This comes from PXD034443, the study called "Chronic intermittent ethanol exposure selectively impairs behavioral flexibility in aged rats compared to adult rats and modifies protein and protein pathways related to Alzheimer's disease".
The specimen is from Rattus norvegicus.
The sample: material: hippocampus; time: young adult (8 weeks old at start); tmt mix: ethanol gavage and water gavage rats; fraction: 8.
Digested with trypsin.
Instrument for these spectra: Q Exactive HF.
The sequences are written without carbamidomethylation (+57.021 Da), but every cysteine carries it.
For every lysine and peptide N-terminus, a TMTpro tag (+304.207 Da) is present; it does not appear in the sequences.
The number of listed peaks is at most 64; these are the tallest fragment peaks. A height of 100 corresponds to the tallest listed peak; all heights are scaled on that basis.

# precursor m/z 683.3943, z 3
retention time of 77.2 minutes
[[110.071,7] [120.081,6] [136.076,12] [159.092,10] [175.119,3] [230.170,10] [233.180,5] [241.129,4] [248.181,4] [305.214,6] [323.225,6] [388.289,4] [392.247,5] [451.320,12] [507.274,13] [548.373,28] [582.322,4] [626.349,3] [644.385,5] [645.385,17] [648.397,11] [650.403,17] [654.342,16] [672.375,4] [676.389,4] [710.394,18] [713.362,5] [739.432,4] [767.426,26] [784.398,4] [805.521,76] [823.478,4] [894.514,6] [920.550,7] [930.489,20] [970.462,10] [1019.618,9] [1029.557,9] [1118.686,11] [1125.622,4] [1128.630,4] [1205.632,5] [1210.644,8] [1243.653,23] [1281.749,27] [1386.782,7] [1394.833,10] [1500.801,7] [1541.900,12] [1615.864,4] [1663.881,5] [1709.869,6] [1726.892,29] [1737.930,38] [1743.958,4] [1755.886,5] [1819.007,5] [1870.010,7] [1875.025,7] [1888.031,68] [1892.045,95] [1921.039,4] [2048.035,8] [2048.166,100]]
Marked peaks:
* 120.08 = F immonium
* 136.08 = Y immonium
* 305.21 = whole tag
* 392.25 = b1
* 451.32 = y1
* 507.27 = b2
* 548.37 = y2
* 626.35 = a3
* 654.34 = b3
* 739.43 = a4
* 767.43 = b4
* 805.52 = y4
* 920.55 = y5
* 930.49 = b5
* 1019.62 = y6
* 1029.56 = b6
* 1118.69 = y7
* 1128.63 = b7
* 1243.65 = b8
* 1281.75 = y8
* 1394.83 = y9
* 1500.80 = b10
* 1541.90 = y10
* 2048.17 = precursor
Proposed sequence: SDFIYVVDTRPK
P(correct): 99%
Chemical formula: C82[13C]14H152N18[15N]4O26
Calculated mass: 2047.1599 Da
Protein: Myotubularin related protein 7 (Mtmr7, A0A8I6GGY0)
Protein positions: 257-268
Organism: Rattus norvegicus
Measured neutral mass: 2047.161 Da